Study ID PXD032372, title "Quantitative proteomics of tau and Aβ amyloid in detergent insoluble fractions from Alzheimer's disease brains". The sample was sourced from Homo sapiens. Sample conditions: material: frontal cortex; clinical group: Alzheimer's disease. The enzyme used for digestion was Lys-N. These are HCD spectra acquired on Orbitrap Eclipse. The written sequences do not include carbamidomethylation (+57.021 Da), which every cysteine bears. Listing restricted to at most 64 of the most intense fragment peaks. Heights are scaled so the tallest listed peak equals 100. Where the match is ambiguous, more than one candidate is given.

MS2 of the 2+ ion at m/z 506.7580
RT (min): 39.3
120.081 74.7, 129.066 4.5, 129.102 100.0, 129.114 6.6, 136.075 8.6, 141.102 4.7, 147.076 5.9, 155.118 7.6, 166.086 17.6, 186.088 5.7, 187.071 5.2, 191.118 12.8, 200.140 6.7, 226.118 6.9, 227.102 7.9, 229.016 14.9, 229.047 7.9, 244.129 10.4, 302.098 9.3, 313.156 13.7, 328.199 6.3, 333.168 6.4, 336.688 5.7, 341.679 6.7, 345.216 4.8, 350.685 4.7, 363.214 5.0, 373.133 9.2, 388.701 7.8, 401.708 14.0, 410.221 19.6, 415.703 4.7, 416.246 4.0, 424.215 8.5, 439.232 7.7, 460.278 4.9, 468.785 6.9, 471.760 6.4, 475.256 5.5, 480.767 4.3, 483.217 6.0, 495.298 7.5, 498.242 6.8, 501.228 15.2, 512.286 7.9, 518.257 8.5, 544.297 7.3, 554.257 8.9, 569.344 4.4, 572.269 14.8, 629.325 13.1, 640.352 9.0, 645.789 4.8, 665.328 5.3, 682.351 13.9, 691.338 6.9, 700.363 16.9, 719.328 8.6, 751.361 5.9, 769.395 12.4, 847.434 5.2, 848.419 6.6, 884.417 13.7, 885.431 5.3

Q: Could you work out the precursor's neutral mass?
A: Neutral mass: 1011.501 Da; formula: (m/z − 1.00728) × 2.

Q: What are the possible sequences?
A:
1. KDEGAKAFF [confident]

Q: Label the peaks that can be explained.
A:
y1 166.086
y2 313.156
y4 512.286
y6 640.352
y7 769.395
y8 884.417
b2 244.129
b5 501.228
b6 629.325
b7 700.363
b7++ 350.685
b8 847.434
b8++ 424.215
b2-H2O 226.118
b2-NH3 227.102
b5-H2O 483.217
b7-H2O 682.351
b7-H2O++ 341.679
b8-NH3++ 415.703
precursor-NH3++ 498.242
int(GA) 129.066
int(EG) 187.071
int(AK) 200.140
int(DEG) 302.098
int(GAKA) 328.199
int(DEGA) 373.133
imm. F 120.081

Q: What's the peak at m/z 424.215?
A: At m/z 424.215: b8++, corresponding to the first 8 residues (KDEGAKAF), charge 2+.